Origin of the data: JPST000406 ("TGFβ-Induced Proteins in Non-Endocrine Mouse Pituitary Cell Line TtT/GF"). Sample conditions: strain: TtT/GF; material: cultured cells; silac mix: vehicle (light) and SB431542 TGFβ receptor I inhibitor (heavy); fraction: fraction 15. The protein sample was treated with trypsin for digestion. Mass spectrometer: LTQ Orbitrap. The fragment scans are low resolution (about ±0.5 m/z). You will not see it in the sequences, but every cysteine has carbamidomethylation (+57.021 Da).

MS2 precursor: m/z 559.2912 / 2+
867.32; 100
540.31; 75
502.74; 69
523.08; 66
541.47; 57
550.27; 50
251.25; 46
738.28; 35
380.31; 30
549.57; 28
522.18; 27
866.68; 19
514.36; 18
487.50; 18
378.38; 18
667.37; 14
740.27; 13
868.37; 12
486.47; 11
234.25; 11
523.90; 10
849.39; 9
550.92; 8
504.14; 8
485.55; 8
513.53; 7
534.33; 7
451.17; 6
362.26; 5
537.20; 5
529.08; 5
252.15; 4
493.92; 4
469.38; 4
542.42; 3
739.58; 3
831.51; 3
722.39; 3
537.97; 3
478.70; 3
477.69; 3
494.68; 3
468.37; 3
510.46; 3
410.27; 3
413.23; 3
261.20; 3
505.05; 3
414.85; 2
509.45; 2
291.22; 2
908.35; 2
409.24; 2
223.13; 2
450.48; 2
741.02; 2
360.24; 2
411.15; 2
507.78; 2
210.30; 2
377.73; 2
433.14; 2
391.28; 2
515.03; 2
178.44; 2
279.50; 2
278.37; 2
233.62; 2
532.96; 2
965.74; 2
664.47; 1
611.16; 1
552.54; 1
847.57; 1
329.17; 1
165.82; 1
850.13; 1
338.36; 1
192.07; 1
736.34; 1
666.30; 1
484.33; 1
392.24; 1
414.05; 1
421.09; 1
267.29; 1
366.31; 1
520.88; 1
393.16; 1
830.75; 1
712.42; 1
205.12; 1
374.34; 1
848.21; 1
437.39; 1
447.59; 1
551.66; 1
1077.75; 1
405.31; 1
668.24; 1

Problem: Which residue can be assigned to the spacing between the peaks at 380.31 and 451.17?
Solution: Gap of 70.86 observed, consistent with residue mass 71.04 for alanine (A).

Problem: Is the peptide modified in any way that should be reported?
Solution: Modified: yes (a heavy SILAC label on K11).

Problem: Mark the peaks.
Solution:
378.38	y4
509.45	y5 +M
667.37	y7 +TG
738.28	y8 +A
867.32	y9 +E
502.74	y10(2+) +H
251.25	b2 +IH
380.31	b3 +E
451.17	b4 +A
740.27	b7 +TGM
908.35	b9 +PA
849.39	y9-18
362.26	b3-18
534.33	b5-18
722.39	b7-18
223.13	a2
550.27	parent-18(2+)
668.24	y7 13C
868.37	y9 13C

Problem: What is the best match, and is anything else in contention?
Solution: IHEATGMPAGK[Label:13C(6)], very high

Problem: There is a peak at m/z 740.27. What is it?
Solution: The ion b7 accounts for m/z 740.27: the first 7 residues (IHEATGM), charge 1+.